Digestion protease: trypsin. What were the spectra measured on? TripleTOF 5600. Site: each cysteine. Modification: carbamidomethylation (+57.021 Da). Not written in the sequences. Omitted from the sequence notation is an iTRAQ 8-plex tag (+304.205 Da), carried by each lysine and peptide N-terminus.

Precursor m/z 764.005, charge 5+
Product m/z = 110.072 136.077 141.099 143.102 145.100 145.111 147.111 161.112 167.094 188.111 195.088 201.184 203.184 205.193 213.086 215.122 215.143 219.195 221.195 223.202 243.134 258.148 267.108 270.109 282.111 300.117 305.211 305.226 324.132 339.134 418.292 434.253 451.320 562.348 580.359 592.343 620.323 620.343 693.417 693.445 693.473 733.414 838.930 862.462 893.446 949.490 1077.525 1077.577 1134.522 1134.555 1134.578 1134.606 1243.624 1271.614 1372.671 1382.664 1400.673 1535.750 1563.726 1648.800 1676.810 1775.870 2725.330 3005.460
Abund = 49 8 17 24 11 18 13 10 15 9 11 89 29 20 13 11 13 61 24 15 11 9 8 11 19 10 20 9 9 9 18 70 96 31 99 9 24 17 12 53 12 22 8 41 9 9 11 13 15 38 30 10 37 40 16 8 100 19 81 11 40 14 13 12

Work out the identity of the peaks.
451.320 → y1
580.359 → y2
693.445 → y3
434.253 → b1
620.343 → b2
733.414 → b3
862.462 → b4
949.490 → b5
1134.578 → b7
1271.614 → b8
1400.673 → b9
1563.726 → b10
1676.810 → b11
838.930 → b11++
1775.870 → b12
2725.330 → b18
562.348 → y2-H2O
1382.664 → b9-H2O
592.343 → a2
1372.671 → a9
167.094 → int GH-CO
195.088 → int GH
213.086 → int PD
243.134 → int LE
267.108 → int HE
270.109 → int GPD
300.117 → int PDS
324.132 → int GHE
110.072 → H immonium
136.077 → Y immonium
305.211 → intact tag

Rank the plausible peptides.
EWLESQGHEYIVTDDKEGPDSVLEK 99%

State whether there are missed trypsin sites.
Missed after K16; count 1.

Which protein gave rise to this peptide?
Formate dehydrogenase, mitochondrial (Ahy_A05g022553, A0A444Z225), residues 66 to 90.